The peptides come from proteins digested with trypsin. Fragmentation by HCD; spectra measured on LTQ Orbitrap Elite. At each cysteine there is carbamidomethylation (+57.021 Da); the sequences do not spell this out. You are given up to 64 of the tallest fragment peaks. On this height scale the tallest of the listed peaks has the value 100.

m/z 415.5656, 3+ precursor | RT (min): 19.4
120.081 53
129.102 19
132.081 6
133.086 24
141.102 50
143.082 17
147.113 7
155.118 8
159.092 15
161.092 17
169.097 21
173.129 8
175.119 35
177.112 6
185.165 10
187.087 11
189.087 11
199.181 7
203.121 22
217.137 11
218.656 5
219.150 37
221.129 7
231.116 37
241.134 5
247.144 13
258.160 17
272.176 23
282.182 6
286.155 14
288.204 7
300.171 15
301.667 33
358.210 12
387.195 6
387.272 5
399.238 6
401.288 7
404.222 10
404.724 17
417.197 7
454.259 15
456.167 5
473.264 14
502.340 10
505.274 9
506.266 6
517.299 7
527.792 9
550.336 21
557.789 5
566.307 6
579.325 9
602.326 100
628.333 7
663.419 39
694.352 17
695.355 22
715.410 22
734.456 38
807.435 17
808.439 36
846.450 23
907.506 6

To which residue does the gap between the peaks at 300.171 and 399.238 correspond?
Difference 99.067, in line with valine (V) (residue mass 99.068).

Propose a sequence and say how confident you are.
LWVMIPSKDR (prob. 99%)

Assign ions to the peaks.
[(175.119, "y1"), (505.274, "y4"), (602.326, "y5"), (301.667, "y5(2+)"), (715.410, "y6"), (358.210, "y6(2+)"), (846.450, "y7"), (473.264, "y8(2+)"), (566.307, "y9(2+)"), (300.171, "b2"), (399.238, "b3"), (557.789, "y9-17(2+)"), (272.176, "a2"), (417.197, "internal-WVM"), (159.092, "imm W")]

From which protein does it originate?
Centromere protein C (Cenpc, P49452), residues 285 to 294 (not unique: other genes encoding it, 1).